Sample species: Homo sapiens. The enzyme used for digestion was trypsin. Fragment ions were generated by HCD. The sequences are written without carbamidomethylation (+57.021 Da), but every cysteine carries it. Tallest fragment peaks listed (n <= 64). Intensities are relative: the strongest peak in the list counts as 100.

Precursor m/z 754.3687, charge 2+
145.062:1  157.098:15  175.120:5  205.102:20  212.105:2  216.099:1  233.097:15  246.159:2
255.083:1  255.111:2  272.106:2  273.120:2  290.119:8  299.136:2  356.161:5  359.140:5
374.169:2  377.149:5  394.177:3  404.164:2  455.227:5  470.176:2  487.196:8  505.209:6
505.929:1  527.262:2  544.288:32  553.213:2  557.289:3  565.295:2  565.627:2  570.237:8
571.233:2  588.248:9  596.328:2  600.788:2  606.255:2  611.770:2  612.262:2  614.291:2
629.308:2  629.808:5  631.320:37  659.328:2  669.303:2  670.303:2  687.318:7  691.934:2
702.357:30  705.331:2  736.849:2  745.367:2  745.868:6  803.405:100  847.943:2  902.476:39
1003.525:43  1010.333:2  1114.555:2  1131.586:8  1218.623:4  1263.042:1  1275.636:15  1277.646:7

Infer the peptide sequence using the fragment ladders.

The 2+ precursor at m/z 754.3687 corresponds to a neutral mass of 1506.723 Da.

In the y series, reading runs from the C-terminus and begins at water plus a proton (19.018):
y1 175.120: +156.102 = R
y2 246.159: +71.039 = A
y? 544.288: +298.129 = a gap (residues unknown)
y? 631.320: +87.032 = S
y? 702.357: +71.037 = A
y? 803.405: +101.048 = T
y? 902.476: +99.071 = V
y? 1003.525: +101.049 = T
y? 1131.586: +128.061 = Q
y? 1218.623: +87.037 = S
y? 1275.636: +57.013 = G
The whole peptide (MH+) lies 232.09 above the last y ion, matching maybe M + T; order not shown

The b-ion series, read from the N-terminus, with a start of 1.007 (one proton):
b2 233.097: +232.090 = maybe M + T; order not shown
b3 290.119: +57.022 = G
b4 377.149: +87.030 = S
b5 505.209: +128.060 = Q
b6 606.255: +101.046 = T
b7 705.331: +99.076 = V

Result: (232.090 Da)GSQTVTAS(298.129 Da)AR, incomplete where a mass is shown.

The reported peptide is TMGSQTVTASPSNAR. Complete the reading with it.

The gap of 232.090 is TM, calculated 232.088.
The gap of 298.129 is PSN, calculated 298.128.
Total: 1506.710 Da calculated, 1506.723 Da from the precursor.

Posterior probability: 99%
Annotated peaks:
  175.120 y1 +R
  246.159 y2 +A
  544.288 y5 +PSN
  631.320 y6 +S
  702.357 y7 +A
  803.405 y8 +T
  902.476 y9 +V
  1003.525 y10 +T
  1131.586 y11 +Q
  1218.623 y12 +S
  1275.636 y13 +G
  233.097 b2 +TM
  290.119 b3 +G
  377.149 b4 +S
  505.209 b5 +Q
  606.255 b6 +T
  705.331 b7 +V
  527.262 y5-NH3
  614.291 y6-NH3
  1114.555 y11-NH3
  557.289 y11-H2O(2+)
  629.808 y13-NH3(2+)
  272.106 b3-H2O
  359.140 b4-H2O
  487.196 b5-H2O
  588.248 b6-H2O
  687.318 b7-H2O
  205.102 a2
  745.367 p-H2O(2+)
  145.062 internal GS
  216.099 internal SQ
  255.111 internal GSQ-H2O
  273.120 internal GSQ
  299.136 internal PSN
  374.169 internal GSQT
  404.164 internal MGSQ